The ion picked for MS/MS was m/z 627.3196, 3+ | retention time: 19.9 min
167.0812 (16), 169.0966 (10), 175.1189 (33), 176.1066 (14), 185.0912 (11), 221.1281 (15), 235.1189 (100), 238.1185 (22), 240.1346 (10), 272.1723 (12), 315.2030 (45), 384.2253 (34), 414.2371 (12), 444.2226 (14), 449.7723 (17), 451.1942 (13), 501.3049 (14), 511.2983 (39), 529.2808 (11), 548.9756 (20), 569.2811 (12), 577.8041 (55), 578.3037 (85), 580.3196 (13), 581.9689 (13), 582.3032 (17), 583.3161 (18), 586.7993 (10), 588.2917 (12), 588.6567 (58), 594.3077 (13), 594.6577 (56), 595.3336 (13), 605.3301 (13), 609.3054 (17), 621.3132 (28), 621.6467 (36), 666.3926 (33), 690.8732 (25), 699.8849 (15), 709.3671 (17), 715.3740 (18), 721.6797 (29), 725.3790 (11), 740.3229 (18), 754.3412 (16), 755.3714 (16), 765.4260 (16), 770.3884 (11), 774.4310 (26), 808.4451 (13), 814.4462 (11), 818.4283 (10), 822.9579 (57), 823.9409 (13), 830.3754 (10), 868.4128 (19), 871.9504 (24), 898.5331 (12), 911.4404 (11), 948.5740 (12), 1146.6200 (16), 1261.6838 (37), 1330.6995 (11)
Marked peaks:
- b2, 235.1189
- y15-H3PO4++, 822.9579
- prec-H3PO4+++, 594.6577
- y3, 315.2030
- prec-NH3+++, 621.6467
- y4-H3PO4, 384.2253
- y12-H3PO4++, 666.3926
- prec-H2O+++, 621.3132
- y14-H3PO4++, 774.4310
- b12-H2O++, 690.8732
- y15++, 871.9504
- y12++, 715.3740
- int. PTDIR, 583.3161
- y6, 709.3671
- b12++, 699.8849
- b4, 451.1942
- b15-H3PO4++, 818.4283
Peptide candidates:
#1 HPTDIRPPEQVKS[+79.9663]PAK: 0.90
Formula: C79H131N24O27P
Calculated mass: 1878.9353 Da
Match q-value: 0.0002
Protein: Neurofilament heavy polypeptide (Nefh, P19246)
Position in protein: 847-862
Measured neutral mass: 1878.937 Da
Order not shown by the fragments: T3-D4, I5-Q10, V11-K12, P14-K16

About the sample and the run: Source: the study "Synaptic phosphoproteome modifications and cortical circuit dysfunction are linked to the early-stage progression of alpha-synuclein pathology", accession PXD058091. The biological material was derived from Mus musculus. Digestion was done with trypsin. Instrument used: Orbitrap Fusion Lumos. Fragmentation used: HCD.